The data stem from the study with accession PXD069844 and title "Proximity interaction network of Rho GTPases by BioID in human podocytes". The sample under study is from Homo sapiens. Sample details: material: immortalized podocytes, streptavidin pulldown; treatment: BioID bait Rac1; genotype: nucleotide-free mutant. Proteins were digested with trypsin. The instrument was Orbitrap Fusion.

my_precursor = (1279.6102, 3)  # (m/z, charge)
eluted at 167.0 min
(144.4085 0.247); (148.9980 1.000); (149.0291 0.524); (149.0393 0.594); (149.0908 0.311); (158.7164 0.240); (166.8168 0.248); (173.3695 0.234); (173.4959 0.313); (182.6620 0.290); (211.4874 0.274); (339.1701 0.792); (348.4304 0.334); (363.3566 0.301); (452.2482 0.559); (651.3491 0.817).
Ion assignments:
b3	339.1701
b4	452.2482
b6	651.3491
Interpretation: [Gln->pyro-Glu]-QNLLQAAGNVGQASGELLQQIGESDTDPHFQIC[Carboxymethyl]ASR
Probability correct: 60%
Other candidates: other (40%)